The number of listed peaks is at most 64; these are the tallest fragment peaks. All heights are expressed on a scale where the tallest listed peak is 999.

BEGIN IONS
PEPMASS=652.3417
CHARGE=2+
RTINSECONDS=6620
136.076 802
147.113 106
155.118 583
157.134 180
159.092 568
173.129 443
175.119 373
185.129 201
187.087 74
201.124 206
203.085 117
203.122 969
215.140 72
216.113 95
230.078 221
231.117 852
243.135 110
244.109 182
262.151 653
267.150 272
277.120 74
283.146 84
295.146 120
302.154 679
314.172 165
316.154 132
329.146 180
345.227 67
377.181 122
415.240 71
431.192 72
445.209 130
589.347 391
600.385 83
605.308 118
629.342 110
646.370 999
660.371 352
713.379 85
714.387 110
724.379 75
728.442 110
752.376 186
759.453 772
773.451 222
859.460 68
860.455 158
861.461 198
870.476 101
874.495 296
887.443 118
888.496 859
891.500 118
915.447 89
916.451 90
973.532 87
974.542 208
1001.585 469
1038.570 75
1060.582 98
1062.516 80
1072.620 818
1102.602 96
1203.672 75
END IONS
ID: GWWTIGLIN[+0.9840]SR, probability 0.99
Elemental formula: C61H90N16O16 | Precursor error: -2.5 ppm | From protein: Fascin (A0A8R2M300) | Organism: Bombyx mori | Neutral mass: 1302.669 Da
Assignments: 159.092: immonium W, 175.119: y(1), 216.113: a(2), 244.109: b(2), 262.151: y(2), 377.181: y(3), 660.371: y(6), 773.451: y(7), 874.495: y(8), 1060.582: y(9)

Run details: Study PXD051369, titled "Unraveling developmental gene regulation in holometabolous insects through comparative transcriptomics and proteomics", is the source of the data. This sample is of Bombyx mori origin. Sample details: material: whole animal; time: pupa, day 3 post-pupation; stage: pupa. Peptides were produced with trypsin as the protease. Fragmentation: HCD; instrument: Orbitrap Exploris 480.